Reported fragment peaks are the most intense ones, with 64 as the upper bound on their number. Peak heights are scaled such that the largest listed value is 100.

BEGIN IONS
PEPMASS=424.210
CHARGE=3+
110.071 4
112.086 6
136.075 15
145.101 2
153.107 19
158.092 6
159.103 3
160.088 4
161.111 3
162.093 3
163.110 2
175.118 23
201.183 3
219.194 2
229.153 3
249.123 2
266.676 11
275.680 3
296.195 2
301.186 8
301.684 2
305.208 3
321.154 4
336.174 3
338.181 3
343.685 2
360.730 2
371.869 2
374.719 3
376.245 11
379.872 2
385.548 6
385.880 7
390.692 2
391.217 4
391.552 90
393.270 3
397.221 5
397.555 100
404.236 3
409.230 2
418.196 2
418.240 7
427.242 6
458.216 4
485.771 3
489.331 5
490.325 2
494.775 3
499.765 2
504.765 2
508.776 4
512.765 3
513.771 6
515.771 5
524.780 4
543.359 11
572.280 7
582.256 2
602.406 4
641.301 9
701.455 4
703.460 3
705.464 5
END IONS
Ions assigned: 391.55 is precursor-H3PO4(3+); 175.12 is y1; 136.08 is immonium Y; 376.25 is b1; 266.68 is b2(2+); 641.30 is y5-H3PO4; 301.19 is b3-H3PO4(2+); 572.28 is y4; 418.24 is b5-H3PO4(2+); 158.09 is y1-NH3; 112.09 is immonium R-NH3; 321.15 is y2-NH3; 458.22 is b5-H2O(2+); 374.72 is b4-H3PO4(2+); 338.18 is y2; 305.21 is intact tag; 499.77 is b6-H3PO4(2+); 301.68 is b3-H3PO4(2+) iso1
Potential peptides:
1) [+304.2054]-ARS[+79.9663]FSYR (near certain)
Calculated monoisotopic mass: 1269.6174 Da; Matched intensity: 44%; Bonds covered: 5 of 6; Order not fixed by the main ion series: F4-S5

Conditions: Biological source: Phaeodactylum tricornutum. Sample details: material: cells; fraction: fraction 2. The spectra were recorded on LTQ Orbitrap Velos.